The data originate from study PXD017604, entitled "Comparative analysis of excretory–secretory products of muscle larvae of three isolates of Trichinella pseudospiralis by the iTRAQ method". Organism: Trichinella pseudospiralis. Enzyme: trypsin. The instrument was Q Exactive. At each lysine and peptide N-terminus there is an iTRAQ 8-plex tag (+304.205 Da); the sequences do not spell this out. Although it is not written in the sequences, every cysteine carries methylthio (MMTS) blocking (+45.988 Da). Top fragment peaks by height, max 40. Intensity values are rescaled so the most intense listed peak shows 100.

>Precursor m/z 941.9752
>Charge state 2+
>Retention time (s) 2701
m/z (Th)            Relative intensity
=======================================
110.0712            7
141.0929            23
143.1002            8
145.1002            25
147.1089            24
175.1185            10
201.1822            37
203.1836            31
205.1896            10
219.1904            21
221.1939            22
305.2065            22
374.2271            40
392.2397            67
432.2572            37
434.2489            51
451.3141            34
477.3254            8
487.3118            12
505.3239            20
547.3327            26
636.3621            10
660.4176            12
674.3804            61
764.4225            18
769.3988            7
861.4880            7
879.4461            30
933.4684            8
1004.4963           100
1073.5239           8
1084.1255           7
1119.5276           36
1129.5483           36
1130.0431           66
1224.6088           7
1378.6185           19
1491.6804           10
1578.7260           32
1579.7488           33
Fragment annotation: 1004.4963 -> y_9; 392.2397 -> b_1; 674.3804 -> y_6; 432.2572 -> y_4; 1119.5276 -> y_10; 879.4461 -> b_5; 505.3239 -> b_2; 1378.6185 -> y_12; 764.4225 -> b_4; 487.3118 -> b_2-H2O; 636.3621 -> b_3; 1491.6804 -> y_13; 175.1185 -> y_1; 477.3254 -> a_2; 933.4684 -> precursor-NH3^2+
Candidate: SIMQN[+0.9840]SQN[+0.9840]LESIGR
Probability: 95%
Mods: deamidation on N5 and deamidation on N8
Elemental formula: C70[13C]7H131N22[15N]O29S
Theoretical neutral mass: 1881.9409 Da
Error: -2.7 ppm
Intensity explained: 43%
Source protein: Tissue-type plasminogen activator (Plat, A0A0V1JRY1)
Position in protein: 355-368